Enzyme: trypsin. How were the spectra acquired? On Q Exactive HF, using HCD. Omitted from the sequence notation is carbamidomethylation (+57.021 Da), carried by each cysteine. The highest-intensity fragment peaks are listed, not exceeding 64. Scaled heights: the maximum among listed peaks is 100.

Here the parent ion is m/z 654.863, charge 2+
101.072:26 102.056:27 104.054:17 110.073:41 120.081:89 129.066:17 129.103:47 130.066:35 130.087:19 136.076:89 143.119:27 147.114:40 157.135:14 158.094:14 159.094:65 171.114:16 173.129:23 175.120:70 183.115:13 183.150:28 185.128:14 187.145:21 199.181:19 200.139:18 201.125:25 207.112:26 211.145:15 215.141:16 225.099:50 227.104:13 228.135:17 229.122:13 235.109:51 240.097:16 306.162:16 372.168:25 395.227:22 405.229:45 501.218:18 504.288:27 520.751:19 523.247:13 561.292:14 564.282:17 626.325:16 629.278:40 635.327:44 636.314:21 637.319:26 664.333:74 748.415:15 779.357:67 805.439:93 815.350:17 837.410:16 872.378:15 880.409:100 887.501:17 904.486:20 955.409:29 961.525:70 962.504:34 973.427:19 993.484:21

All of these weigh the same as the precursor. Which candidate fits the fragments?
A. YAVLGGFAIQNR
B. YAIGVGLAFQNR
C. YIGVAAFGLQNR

YAIGVGLAFQNR, choice B.

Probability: 99%
Identified fragments:
m/z 175.120: y1
m/z 564.282: y4
m/z 635.327: y5
m/z 748.415: y6
m/z 805.439: y7
m/z 904.486: y8
m/z 961.525: y9
m/z 235.109: b2
m/z 504.288: b5
m/z 561.292: b6
m/z 158.094: y1-NH3
m/z 207.112: a2
m/z 101.072: imm. Q
m/z 120.081: imm. F
m/z 136.076: imm. Y